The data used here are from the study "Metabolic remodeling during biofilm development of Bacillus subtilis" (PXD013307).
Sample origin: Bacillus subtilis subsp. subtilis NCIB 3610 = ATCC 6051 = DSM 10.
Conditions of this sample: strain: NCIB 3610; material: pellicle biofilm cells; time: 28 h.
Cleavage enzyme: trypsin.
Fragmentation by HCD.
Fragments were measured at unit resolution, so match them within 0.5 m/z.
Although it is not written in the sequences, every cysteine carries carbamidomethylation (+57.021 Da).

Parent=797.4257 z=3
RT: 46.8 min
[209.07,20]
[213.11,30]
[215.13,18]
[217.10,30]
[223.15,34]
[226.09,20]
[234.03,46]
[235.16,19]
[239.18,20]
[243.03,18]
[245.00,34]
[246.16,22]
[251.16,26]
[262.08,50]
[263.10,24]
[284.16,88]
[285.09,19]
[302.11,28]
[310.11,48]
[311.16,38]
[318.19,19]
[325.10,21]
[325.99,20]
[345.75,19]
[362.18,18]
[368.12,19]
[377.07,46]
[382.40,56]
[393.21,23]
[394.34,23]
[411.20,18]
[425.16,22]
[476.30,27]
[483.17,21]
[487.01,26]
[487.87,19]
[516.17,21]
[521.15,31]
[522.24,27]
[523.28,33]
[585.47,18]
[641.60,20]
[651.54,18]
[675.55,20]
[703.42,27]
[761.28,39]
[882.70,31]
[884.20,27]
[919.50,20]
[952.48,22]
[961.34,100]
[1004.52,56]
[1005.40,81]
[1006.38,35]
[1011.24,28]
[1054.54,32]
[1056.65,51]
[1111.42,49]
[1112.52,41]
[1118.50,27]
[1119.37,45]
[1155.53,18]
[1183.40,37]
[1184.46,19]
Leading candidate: GLLVSPGFVDLHVHFREPGGEK
Confidence in the match: 90%
Modified residues: none
Calculated monoisotopic mass: 2389.2543 Da
Precursor mass error: +0.4 ppm
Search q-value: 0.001
Protein: Dihydroorotase (pyrC, P25995)
Residues: 48-69
Neutral mass: 2389.255 Da
Stretches of unproven order: G1-L3, P6-G7, F8-V9, D10-H12, F15-E17, P18-K22
Marked peaks: 284.16 is b3; 487.01 is y5; 703.42 is y12^2+ or y19^3+; 761.28 is y13^2+; 884.20 is y15^2+; 919.50 is y8; 961.34 is y17^2+; 1004.52 is y18^2+; 1054.54 is y19^2+; 1056.65 is y9; 1155.53 is y10